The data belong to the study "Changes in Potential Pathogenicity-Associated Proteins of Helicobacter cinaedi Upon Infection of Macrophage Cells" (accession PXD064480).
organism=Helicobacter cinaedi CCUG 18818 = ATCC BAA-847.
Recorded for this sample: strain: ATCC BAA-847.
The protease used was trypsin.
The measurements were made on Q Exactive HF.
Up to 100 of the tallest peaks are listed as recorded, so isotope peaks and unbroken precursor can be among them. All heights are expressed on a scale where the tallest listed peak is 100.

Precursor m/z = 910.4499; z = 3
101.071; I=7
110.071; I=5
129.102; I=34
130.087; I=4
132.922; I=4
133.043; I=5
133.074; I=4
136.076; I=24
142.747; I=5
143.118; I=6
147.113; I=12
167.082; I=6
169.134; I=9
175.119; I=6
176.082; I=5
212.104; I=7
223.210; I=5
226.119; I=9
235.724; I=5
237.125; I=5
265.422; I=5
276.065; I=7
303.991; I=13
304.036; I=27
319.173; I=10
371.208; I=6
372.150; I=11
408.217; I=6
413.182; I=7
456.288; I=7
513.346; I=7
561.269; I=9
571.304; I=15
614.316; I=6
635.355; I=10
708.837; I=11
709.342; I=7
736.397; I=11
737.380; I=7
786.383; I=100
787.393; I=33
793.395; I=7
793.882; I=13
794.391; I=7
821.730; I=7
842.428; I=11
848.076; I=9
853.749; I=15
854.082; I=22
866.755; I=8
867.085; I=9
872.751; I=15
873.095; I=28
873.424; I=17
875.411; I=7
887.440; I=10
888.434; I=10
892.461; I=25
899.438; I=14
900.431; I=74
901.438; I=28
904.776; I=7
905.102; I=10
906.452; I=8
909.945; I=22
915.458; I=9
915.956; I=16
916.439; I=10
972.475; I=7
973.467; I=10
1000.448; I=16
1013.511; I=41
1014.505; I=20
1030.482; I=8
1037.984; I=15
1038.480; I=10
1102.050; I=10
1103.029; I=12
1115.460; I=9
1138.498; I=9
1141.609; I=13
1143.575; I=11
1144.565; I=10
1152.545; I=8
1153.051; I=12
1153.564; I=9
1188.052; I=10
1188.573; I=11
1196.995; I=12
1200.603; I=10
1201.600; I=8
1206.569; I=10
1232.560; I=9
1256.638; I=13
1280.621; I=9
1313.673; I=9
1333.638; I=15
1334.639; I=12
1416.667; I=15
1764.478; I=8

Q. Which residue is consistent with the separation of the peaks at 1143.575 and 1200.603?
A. Observed 57.028, residue mass 57.021, matched to glycine (G).

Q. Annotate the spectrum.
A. 101.071 -> Imm-Q, 133.043 -> Imm-C(cam), 143.118 -> a_2, 175.119 -> y_1, 212.104 -> internal-NP, 226.119 -> internal-PQ, 276.065 -> internal-C[Carbamidomethyl]D, 319.173 -> y_3, 408.217 -> b_5-H2O, 561.269 -> y_5, 571.304 -> y_10^2+, 614.316 -> internal-PSATKE, 708.837 -> y_12^2+, 709.342 -> y_12^2+ isotope, 786.383 -> y_7, 787.393 -> y_7 isotope, 793.882 -> y_14^2+, 853.749 -> y_23^3+, 854.082 -> y_23^3+ isotope, 872.751 -> y_24^3+, 899.438 -> b_9, 900.431 -> y_8, 901.438 -> y_8 isotope, 904.776 -> p-NH3^3+, 906.452 -> b_17-H2O^2+, 915.458 -> b_17^2+, 915.956 -> y_16^2+, 972.475 -> b_18^2+, 973.467 -> y_17^2+, 1013.511 -> y_9, 1014.505 -> y_9 isotope, 1037.984 -> y_18^2+, 1038.480 -> y_18^2+ isotope, 1102.050 -> y_19^2+, 1141.609 -> y_10, 1143.575 -> b_11, 1152.545 -> y_20^2+, 1153.051 -> y_20^2+ isotope, 1188.052 -> y_21^2+, 1200.603 -> b_12, 1201.600 -> b_12 isotope, 1256.638 -> y_11, 1313.673 -> b_13, 1416.667 -> y_12

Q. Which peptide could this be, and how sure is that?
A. IGPSATKEDIMGIC[Carbamidomethyl]DKLNPQNQSGR
Assignment confidence: 0.99
Other candidates: none